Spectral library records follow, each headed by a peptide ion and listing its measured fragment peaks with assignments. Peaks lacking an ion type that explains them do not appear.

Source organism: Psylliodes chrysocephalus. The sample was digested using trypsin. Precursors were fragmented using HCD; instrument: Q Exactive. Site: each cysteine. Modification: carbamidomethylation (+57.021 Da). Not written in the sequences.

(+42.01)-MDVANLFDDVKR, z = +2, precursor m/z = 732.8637
120.081 14 imm. F
146.063 15 a1
158.092 31 y1-NH3
171.112 10 int VA
174.058 37 b1
175.119 46 y1
186.087 43 int AN
187.107 28 int DV-CO
215.102 13 int DV
228.134 11 int NL
285.156 39 int VAN
286.137 21 int DVA
289.085 69 b2
360.158 50 a3
388.153 100 b3
402.281 14 y3
459.190 40 b4
503.768 14 y8^2
517.309 18 y4
539.288 17 y9^2
588.822 13 y10^2
632.336 22 y5
646.335 14 y11^2
658.318 14 a6
686.312 14 b6
779.404 70 y6
892.487 33 y7
989.507 17 y8-NH3
1006.530 66 y8
1060.540 20 y9-NH3
1077.568 80 y9
Certainty: very strong

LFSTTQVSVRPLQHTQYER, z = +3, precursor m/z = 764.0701
175.119 9 y1
228.135 2 int QV
230.113 2 int TQ
233.165 49 a2
235.107 3 int FS
261.159 23 b2
348.190 7 b3
431.228 2 b4-H2O
664.344 4 y10^2
677.354 7 y17^3
713.878 4 y11^2
757.398 28 y12^2
806.931 29 y13^2
862.448 6 y14-NH3^2
870.958 27 y14^2
912.972 2 y15-NH3^2
921.484 31 y15^2
972.009 23 y16^2
1006.515 6 y17-H2O^2
1007.017 11 y17-NH3^2
1015.524 100 y17^2
1089.061 16 y18^2
1171.585 2 y9
Certainty: very strong

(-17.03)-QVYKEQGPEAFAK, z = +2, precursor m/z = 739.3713
120.081 31 imm. F
129.102 100 y1-H2O
130.086 14 y1-NH3
136.076 26 imm. Y
147.113 31 y1
200.139 9 y2-H2O
201.123 5 y2-NH3
218.150 36 y2
292.164 28 int YK
298.139 4 int PEA
315.129 9 int EQG
365.218 17 y3
436.254 18 y4
521.745 8 b9^2
552.785 20 y10^2
613.297 15 b5-H2O
631.306 20 b5
634.319 13 y11^2
662.346 9 y6
719.373 37 y7
730.368 14 precursor-H2O^2
730.858 17 precursor-NH3^2
759.358 14 b6
830.406 20 y8-NH3
847.426 13 y8
958.456 7 y9-H2O
976.471 34 y9
1042.482 7 b9
1104.557 4 y10
1113.520 11 b10
1260.581 9 b11
Certainty: very strong

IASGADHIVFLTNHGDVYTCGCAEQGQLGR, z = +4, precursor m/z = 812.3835
232.141 40 y2
251.151 19 int HI
262.086 6 int TC
345.226 25 y3
473.285 14 y4
530.305 100 y5
641.339 25 y6-NH3
652.311 12 b7
658.363 77 y6
661.339 5 b13-H2O^2
765.396 12 b8
769.401 6 y7-H2O
770.382 12 y7-NH3
787.406 73 y7
824.908 31 b16^2
841.425 13 y8-NH3
858.447 62 y8
864.455 16 b9
874.443 69 b17^2
955.973 63 b18^2
997.494 65 b19-H2O^2
1006.495 37 b19^2
1018.482 11 y9
1075.493 26 y10
1077.526 11 b20-H2O^2
1115.030 22 b21^2
1186.547 11 b22-NH3^2
1195.042 15 b22^2
Certainty: very strong